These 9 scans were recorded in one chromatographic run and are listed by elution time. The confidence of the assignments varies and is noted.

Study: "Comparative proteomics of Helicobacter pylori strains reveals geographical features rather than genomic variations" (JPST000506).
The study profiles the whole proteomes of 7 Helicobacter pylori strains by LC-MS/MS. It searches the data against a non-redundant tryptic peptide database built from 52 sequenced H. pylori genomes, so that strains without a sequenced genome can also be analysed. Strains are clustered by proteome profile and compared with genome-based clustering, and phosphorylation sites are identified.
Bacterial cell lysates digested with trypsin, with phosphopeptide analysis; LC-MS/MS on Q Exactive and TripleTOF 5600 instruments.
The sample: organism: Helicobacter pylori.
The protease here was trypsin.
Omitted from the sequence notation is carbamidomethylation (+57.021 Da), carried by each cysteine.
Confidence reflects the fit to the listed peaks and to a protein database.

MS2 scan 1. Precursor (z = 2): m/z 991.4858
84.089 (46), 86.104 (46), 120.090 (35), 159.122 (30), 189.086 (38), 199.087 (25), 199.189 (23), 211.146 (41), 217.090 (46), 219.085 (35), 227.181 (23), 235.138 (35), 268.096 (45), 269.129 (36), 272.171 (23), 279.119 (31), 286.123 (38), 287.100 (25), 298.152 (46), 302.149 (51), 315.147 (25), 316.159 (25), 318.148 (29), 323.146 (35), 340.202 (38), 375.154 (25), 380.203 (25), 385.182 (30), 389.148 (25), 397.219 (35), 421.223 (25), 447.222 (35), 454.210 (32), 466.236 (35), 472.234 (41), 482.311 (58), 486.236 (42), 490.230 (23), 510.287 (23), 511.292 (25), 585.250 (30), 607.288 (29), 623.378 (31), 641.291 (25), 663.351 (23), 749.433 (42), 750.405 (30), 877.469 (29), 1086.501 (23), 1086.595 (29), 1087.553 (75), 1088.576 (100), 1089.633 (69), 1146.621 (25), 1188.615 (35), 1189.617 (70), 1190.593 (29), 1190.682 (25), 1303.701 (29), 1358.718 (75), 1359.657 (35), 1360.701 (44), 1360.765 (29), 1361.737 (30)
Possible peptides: no peptide assigned

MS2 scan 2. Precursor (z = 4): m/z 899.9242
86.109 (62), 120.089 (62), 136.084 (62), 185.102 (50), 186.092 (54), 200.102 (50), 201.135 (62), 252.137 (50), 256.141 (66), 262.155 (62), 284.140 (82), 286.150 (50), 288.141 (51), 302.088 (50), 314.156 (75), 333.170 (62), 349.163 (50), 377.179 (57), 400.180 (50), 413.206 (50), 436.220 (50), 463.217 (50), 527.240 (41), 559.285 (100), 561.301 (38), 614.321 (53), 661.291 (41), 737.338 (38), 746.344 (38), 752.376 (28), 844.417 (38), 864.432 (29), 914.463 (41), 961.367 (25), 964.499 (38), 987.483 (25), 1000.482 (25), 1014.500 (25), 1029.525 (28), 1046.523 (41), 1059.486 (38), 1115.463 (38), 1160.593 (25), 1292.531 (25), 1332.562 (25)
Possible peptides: no reliable match

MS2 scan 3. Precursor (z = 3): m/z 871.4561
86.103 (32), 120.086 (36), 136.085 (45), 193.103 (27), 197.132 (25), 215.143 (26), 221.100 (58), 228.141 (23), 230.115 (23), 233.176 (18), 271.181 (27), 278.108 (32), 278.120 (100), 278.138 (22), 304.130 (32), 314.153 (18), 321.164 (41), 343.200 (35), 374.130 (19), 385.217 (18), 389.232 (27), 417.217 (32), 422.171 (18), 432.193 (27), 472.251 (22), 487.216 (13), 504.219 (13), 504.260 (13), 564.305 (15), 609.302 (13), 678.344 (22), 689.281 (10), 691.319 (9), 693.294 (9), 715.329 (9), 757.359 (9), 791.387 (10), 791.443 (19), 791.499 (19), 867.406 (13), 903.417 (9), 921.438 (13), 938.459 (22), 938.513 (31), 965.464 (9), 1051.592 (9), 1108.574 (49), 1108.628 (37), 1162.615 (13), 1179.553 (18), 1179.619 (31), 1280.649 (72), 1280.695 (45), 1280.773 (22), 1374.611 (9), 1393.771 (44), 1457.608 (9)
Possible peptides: {"HKISAYGCNILNLHAEINKFNR": "60%"}
Ion assignments: y4 (564.305), y5 (678.344), y6 (791.443), y19-H2O 2+ (1108.574), b20 2+ (1162.615)

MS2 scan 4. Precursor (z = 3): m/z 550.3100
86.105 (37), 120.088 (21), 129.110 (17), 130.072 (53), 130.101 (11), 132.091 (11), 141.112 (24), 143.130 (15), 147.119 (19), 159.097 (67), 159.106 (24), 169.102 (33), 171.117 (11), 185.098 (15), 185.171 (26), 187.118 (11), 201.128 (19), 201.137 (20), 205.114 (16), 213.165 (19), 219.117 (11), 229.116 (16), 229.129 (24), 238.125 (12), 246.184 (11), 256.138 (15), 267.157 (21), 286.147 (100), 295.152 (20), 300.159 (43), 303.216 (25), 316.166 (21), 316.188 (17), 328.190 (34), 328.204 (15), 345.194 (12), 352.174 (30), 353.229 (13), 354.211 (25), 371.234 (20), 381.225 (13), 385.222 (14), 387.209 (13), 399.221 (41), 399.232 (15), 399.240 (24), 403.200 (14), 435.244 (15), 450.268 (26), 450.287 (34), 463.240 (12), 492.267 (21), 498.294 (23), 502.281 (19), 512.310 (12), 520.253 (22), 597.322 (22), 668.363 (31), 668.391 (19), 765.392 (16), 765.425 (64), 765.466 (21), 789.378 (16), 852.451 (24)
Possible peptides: unassigned

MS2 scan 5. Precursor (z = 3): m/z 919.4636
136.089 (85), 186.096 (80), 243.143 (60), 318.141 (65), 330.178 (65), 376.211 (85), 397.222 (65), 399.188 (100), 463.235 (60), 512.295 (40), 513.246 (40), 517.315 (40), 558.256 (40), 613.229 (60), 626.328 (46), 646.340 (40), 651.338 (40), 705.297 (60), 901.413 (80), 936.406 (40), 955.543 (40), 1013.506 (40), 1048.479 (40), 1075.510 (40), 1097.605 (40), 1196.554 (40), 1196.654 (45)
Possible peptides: unassigned

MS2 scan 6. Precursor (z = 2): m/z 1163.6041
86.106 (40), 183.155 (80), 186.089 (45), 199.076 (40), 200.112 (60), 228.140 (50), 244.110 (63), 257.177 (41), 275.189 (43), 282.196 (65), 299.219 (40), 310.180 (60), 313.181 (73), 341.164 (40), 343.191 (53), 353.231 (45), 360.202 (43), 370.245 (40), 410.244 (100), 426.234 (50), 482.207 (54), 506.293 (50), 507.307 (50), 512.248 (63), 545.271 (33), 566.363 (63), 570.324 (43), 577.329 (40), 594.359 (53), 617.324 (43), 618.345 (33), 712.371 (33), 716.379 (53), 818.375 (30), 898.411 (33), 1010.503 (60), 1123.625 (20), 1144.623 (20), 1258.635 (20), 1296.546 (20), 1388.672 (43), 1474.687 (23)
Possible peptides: not identified

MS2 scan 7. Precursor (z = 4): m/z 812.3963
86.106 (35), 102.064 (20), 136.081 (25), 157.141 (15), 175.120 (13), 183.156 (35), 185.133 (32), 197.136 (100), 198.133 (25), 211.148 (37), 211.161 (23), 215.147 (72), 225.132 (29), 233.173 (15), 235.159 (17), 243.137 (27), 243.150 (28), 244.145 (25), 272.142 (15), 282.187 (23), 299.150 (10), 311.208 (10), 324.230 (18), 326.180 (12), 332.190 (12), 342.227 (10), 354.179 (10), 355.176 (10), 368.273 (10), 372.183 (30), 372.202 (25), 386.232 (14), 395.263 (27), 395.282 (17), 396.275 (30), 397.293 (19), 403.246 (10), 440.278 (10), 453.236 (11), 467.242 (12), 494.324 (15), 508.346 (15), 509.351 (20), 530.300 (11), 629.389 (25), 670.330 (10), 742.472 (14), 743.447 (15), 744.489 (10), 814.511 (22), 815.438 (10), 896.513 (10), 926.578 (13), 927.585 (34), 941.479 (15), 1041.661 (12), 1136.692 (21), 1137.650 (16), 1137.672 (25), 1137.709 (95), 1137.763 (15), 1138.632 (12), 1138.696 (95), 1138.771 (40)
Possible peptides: no reliable match

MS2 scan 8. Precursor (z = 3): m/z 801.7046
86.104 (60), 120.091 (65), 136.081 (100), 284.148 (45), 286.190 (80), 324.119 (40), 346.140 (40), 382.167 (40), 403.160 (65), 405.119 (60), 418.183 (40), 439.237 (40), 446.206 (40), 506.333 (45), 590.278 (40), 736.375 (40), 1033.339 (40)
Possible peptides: no peptide assigned

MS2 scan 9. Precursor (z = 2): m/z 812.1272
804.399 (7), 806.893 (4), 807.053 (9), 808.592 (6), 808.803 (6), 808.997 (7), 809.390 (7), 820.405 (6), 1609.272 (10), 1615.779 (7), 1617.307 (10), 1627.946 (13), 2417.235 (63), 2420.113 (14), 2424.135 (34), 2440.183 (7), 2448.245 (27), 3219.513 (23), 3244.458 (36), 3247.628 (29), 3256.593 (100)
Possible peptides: unknown